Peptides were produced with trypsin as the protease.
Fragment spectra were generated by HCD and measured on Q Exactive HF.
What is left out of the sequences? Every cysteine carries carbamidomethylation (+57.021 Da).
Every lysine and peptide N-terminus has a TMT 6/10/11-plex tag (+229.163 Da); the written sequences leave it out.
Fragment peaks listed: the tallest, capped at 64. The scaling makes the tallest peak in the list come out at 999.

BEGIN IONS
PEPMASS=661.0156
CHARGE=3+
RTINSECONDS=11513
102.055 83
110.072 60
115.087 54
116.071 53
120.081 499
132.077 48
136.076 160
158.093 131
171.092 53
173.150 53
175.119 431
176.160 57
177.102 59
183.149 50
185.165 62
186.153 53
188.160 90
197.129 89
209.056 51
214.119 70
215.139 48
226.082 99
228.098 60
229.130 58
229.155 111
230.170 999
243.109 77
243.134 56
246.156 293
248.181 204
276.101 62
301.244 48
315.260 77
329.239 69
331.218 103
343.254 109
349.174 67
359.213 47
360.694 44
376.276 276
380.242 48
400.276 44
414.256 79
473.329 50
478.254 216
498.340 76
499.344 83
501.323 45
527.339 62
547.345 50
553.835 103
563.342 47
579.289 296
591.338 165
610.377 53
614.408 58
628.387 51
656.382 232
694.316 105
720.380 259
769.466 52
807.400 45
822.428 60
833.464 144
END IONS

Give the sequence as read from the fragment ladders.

The neutral mass of the precursor (m/z 661.0156, 3+) is 1980.025 Da.

Take water plus a proton (19.018) as the start and read the y series from the C-terminus:
y1 175.119: +156.101 = R
y2 246.156: +71.037 = A
y(n) 579.289: +333.133 = a mass that would fit F + W, or M(+15.99) + W
y(n) 694.316: +115.027 = D
y(n) 807.400: +113.084 = L/I
Final y -> MH+: 1173.63 = unidentified residues

b ions in order from the N-terminus, measured from a proton (1.007):
b1 331.218: +330.211 = T with the terminal +229.16
b2 478.254: +147.036 = M(+15.99)
b3 591.338: +113.084 = L/I
b4 720.380: +129.042 = E
b5 833.464: +113.084 = L/I

Joining the ladders at b 833.464 and y 807.400: 341.18 = unidentified residues

Together the steps give TM[+15.9949]LEL<341.18>LD<333.133>AR, with each open stretch written as its mass. L stands for leucine or isoleucine, which have the same mass.

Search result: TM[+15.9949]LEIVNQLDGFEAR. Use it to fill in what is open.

341.18: VNQ, 341.170 by calculation
333.133: GFE, 333.132 by calculation
Its calculated mass is 1980.019 Da, and the precursor gives 1980.025.

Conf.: 99%
Fragment assignments:
| m/z | ion |
|---|---|
| 175.119 | y1 |
| 246.156 | y2 |
| 579.289 | y5 |
| 694.316 | y6 |
| 807.400 | y7 |
| 331.218 | b1 |
| 478.254 | b2 |
| 591.338 | b3 |
| 720.380 | b4 |
| 833.464 | b5 |
| 158.093 | y1-NH3 |
| 229.130 | y2-NH3 |
| 414.256 | b2-CH4SO |
| 527.339 | b3-CH4SO |
| 656.382 | b4-CH4SO |
| 769.466 | b5-CH4SO |
| 563.342 | a3 |
| 102.055 | immonium E |
| 120.081 | immonium F |
| 230.170 | tag ion |